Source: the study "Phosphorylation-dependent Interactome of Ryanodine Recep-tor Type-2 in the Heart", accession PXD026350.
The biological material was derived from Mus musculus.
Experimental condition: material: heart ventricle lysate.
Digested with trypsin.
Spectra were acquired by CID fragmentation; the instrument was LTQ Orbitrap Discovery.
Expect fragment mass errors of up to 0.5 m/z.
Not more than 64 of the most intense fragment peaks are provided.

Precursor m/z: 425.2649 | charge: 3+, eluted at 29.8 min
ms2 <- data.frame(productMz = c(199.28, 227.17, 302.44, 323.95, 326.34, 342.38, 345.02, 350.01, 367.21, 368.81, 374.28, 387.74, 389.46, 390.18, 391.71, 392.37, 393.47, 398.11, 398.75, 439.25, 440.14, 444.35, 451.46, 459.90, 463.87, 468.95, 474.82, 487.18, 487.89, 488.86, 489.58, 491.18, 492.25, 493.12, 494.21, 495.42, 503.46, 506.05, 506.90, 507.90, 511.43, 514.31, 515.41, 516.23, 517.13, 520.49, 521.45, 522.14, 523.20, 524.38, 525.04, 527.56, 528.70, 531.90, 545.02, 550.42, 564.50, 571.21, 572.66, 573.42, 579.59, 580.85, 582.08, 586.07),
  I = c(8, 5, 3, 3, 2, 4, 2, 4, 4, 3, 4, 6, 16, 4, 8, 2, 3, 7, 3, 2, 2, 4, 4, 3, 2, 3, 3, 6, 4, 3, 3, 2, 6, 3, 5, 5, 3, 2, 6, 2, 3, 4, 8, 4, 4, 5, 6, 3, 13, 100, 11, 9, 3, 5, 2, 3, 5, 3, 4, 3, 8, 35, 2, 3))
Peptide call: LLAH(+57.02)VRPPVSK
Confidence: 0.75
Competing matches: none of these, 0.25
Neutral mass: 1272.773 Da
Peak annotations: 527.56 y5+, 524.38 y9++, 580.85 y10++ +L, 227.17 b2+ +LL, 492.25 b4+ +AH(+57.02), 515.41 y9-H2O++, 528.70 y5+ M+1